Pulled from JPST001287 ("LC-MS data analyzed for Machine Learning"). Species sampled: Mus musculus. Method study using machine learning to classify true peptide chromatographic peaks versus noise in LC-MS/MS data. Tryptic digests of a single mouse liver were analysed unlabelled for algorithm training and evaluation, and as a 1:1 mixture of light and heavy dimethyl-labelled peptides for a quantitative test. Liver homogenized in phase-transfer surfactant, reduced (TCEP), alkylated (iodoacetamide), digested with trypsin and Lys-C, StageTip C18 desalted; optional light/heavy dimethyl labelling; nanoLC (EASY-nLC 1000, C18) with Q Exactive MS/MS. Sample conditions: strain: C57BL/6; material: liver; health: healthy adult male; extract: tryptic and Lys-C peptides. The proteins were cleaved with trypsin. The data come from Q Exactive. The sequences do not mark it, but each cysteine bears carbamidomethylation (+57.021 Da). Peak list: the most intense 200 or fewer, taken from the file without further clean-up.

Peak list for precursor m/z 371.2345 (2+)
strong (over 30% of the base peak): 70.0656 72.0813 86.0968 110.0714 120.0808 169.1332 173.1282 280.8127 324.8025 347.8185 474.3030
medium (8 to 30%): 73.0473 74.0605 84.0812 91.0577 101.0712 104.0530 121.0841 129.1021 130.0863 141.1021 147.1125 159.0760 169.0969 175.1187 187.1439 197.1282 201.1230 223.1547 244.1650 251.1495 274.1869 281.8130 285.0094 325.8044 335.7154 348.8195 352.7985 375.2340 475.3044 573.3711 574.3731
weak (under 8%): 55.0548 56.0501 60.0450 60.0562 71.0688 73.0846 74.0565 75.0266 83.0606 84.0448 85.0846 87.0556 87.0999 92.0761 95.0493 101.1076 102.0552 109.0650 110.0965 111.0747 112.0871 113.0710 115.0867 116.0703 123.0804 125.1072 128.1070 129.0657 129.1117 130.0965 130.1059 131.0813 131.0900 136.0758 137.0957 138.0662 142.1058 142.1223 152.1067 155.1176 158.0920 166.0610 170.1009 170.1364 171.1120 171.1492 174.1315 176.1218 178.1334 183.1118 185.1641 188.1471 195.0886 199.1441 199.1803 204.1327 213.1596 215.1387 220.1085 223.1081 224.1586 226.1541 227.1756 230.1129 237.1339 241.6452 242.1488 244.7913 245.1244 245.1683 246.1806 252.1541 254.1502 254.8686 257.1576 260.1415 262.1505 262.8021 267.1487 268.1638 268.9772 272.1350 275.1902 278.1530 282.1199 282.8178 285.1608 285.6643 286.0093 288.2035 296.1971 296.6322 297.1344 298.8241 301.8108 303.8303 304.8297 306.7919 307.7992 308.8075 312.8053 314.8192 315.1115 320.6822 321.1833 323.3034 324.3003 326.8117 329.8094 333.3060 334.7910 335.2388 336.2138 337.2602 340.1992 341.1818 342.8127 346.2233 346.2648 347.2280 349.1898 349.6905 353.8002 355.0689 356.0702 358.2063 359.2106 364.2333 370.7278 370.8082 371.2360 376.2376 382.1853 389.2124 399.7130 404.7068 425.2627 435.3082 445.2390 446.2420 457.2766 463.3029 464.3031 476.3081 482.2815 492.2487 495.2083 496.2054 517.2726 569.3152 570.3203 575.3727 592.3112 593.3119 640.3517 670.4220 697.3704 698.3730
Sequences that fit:
1. APVVLSR, probability 99%
Theoretical neutral mass: 740.4545 Da
Intensity explained: 30%
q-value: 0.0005
Protein match: Urocanate hydratase (Uroc1, Q8VC12)
Organism: Mus musculus
Residues whose order the peaks leave open: none
Identified fragments: 70.0656 [imm P], 86.0968 [imm L/I], 72.0813 [imm V], 474.3030 [y4], 141.1021 [a2], 573.3711 [y5], 169.0969 [b2], 175.1187 [y1], 335.7154 [y6^2], 375.2340 [y3], 475.3044 [y4 iso1], 574.3731 [y5 iso1], 336.2138 [y6^2 iso1], 112.0871 [imm R-17], 245.1244 [y2-17], 358.2063 [y3-17], 158.0920 [y1-17], 268.1638 [b3], 371.2360 [p^2], 262.1505 [y2], 71.0688 [imm P iso1], 670.4220 [y6], 87.0999 [imm L/I iso1], 376.2376 [y3 iso1], 296.1971 [int. PVV], 60.0450 [imm S], 170.1009 [b2 iso1], 73.0846 [imm V iso1], 476.3081 [y4 iso2], 176.1218 [y1 iso1], 129.1117 [imm R], 359.2106 [y3-17 iso1], 142.1058 [a2 iso1], 457.2766 [y4-17], 575.3727 [y5 iso2]